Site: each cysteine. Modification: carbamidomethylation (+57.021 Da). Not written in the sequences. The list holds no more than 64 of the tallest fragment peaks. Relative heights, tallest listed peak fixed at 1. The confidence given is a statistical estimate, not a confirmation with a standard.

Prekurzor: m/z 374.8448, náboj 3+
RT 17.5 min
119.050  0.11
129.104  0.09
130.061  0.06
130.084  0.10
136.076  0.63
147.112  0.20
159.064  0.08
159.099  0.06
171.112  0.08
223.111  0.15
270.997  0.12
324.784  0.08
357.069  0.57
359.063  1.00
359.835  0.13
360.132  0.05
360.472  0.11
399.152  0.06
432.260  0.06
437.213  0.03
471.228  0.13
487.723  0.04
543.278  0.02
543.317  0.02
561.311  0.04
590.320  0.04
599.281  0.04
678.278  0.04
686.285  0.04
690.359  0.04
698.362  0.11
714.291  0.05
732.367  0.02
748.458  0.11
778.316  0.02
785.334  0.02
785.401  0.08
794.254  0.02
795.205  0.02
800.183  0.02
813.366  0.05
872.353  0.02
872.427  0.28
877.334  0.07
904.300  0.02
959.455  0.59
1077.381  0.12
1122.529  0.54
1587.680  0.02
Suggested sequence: YSSSHEWVK - 0.99
Modifications: none
Formula: C51H71N13O16
Calculated monoisotopic mass: 1121.5142 Da
Error: -1.4 ppm
Intensity explained: 38%
Observed mass: 1121.513 Da
Order not fixed by the main ion series: none
Ion assignments: 130.084 y1-17 | 136.076 Y immonium | 147.112 y1 | 223.111 a2 | 432.260 y3 | 471.228 y8-18^2+ | 561.311 y4 | 698.362 y5 | 785.401 y6 | 872.427 y7 | 877.334 b7 | 959.455 y8

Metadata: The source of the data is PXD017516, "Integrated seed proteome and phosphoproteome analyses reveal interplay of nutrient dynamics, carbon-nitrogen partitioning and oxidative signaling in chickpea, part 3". Biological source: Cicer arietinum. Proteins were proteolysed with trypsin. The peptides were measured on TripleTOF 6600.